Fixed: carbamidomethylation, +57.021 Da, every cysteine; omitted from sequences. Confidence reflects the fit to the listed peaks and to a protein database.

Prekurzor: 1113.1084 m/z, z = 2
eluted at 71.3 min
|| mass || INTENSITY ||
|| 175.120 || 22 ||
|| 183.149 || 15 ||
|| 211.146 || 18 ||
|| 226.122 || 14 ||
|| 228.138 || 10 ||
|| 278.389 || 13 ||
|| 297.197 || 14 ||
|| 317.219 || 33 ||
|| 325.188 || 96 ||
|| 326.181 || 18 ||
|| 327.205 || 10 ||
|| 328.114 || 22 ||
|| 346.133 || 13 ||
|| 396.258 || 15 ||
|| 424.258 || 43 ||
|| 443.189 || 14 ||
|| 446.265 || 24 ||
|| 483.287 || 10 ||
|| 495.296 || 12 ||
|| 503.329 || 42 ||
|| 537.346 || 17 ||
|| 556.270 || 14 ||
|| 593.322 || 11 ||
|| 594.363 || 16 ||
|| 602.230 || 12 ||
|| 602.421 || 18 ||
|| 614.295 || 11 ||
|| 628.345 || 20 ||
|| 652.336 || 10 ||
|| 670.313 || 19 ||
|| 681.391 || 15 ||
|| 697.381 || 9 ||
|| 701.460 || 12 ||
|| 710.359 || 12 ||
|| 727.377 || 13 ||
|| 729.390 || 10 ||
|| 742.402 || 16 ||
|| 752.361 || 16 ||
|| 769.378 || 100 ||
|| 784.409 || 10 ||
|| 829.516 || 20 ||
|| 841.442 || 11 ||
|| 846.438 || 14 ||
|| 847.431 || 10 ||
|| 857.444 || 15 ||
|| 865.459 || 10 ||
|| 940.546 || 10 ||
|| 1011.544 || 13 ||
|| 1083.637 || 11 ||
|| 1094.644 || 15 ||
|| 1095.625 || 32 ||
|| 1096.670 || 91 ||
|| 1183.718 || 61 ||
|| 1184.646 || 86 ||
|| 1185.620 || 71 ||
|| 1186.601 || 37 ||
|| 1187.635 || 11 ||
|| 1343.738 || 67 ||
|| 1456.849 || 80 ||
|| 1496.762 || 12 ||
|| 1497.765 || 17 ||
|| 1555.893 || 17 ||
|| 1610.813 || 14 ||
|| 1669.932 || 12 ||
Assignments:
y3 +GIK 317.219
y7 701.460
y8 +Q 829.516
y11 +PGI 1096.670
y12 +S 1183.718
y13 +C 1343.738
y15 +VL 1555.893
y16 +N 1669.932
y18^2 +PL 940.546
b5 556.270
b6 +N 670.313
b7 +V 769.378
b3-18 328.114
b7-17 752.361
int(PLN) 325.188
int(LNV) 327.205
int(PLNV) 424.258
int(PGIQV) 495.296
int(PLNVL) 537.346
int(PGIQVV) 594.363
Top candidate: (fo)-DTTPLNVLCSPGIQVVSVGIK
Chance of being right: 50%
Runners-up: DT(fo)TPLNVLCSPGIQVVSVGIK - 15%; DTT(fo)PLNVLCSPGIQVVSVGIK - 15%
The site of the modification is ambiguous.

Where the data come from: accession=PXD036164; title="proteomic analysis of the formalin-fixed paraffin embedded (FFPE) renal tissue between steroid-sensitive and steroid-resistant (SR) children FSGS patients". Species of origin: Homo sapiens. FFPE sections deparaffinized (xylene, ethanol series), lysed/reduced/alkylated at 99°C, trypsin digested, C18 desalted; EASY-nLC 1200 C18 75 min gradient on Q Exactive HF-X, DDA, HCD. Experimental condition: material: kidney biopsy, formalin-fixed paraffin-embedded; clinical group: focal segmental glomerulosclerosis (children). Enzymatic digestion was performed using trypsin. Fragmentation used: HCD.